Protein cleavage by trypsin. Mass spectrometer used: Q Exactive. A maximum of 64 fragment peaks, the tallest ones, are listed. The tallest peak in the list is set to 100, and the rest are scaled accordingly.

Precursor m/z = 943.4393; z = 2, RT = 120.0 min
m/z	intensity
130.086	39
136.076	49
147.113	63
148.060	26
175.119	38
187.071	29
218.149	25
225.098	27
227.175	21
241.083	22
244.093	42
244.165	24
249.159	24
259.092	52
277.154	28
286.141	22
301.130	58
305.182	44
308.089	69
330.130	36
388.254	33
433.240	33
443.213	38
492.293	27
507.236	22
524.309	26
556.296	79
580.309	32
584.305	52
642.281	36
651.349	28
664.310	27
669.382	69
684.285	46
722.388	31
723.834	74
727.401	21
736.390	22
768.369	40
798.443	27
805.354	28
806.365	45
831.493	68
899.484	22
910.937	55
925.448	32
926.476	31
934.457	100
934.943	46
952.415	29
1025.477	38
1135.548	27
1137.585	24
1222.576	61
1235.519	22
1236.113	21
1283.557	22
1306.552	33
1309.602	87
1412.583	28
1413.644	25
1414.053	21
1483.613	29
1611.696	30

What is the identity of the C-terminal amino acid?
K = lysine.

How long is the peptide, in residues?
The peptide has 17 residues.

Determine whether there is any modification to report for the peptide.
No, there is none to report.

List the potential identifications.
{"YLYHSSSNPDAAFQSAK": 0.99}

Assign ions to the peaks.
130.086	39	y1-NH3
136.076	49	Imm-Y
147.113	63	y1
148.060	26	unknown
175.119	38	unknown
187.071	29	unknown
218.149	25	y2
225.098	27	unknown
227.175	21	unknown
241.083	22	unknown
244.093	42	unknown
244.165	24	unknown
249.159	24	a2
259.092	52	unknown
277.154	28	b2
286.141	22	unknown
301.130	58	unknown
305.182	44	y3
308.089	69	unknown
330.130	36	unknown
388.254	33	unknown
433.240	33	y4
443.213	38	unknown
492.293	27	unknown
507.236	22	unknown
524.309	26	unknown
556.296	79	unknown
580.309	32	y5
584.305	52	unknown
642.281	36	unknown
651.349	28	y6
664.310	27	b5
669.382	69	unknown
684.285	46	unknown
722.388	31	y7
723.834	74	y14²⁺
727.401	21	unknown
736.390	22	unknown
768.369	40	unknown
798.443	27	unknown
805.354	28	y15²⁺
806.365	45	unknown
831.493	68	unknown
899.484	22	unknown
910.937	55	unknown
925.448	32	unknown
926.476	31	unknown
934.457	100	y9
934.943	46	unknown
952.415	29	b8
1025.477	38	unknown
1135.548	27	y11
1137.585	24	unknown
1222.576	61	y12
1235.519	22	b11
1236.113	21	unknown
1283.557	22	unknown
1306.552	33	b12
1309.602	87	y13
1412.583	28	unknown
1413.644	25	unknown
1414.053	21	unknown
1483.613	29	unknown
1611.696	30	unknown
Further peaks fit a co-eluting peptide: HAALVEM[+15.9949]QEEEEAAGEE (2+, m/z 944.40): y1 148.060, b5 492.293, b7 768.369, b9 1025.477, b11 1283.557, b15 1611.696